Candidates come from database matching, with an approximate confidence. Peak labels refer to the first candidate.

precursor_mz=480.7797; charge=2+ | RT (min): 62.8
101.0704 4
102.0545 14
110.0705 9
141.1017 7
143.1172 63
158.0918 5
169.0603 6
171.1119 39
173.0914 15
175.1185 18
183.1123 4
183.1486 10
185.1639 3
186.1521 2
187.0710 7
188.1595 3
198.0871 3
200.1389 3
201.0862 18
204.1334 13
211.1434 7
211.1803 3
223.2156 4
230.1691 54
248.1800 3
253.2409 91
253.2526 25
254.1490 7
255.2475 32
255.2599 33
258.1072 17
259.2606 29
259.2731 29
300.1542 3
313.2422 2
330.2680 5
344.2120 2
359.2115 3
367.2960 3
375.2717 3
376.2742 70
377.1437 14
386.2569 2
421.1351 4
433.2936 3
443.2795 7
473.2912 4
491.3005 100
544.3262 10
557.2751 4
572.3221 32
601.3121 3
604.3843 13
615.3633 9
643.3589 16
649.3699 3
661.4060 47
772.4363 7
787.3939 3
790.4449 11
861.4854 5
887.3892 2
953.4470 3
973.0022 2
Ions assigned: 102.0545: Imm-E; 143.1172: a2; 171.1119: b2; 230.1691: intact tag; 258.1072: int AEG; 300.1542: b3; 376.2742: y1; 473.2912: y2-H2O; 491.3005: y2; 604.3843: y3; 661.4060: y4; 772.4363: y5-H2O; 790.4449: y5; 861.4854: y6
Best hit: VAEGIDK[TMT6plex], almost certain
Modifications: a TMT 6/10/11-plex tag on K7
Monoisotopic mass: 959.5491 Da
Precursor mass error: -4.4 ppm
Matched intensity: 46%
Bond coverage: 6 of 6
Precursor neutral mass: 959.545 Da

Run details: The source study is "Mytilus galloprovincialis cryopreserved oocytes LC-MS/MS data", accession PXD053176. Sample origin: Mytilus galloprovincialis. Conditions of this sample: material: oocytes; multiplexed conditions: seawater control, DMSO 1.5 M, ethylene glycol 1.5 M, each cryoprotectant with flash freezing or monitored slow freezing; fraction: 1. The digest was prepared with trypsin. Source instrument: LTQ Orbitrap Elite.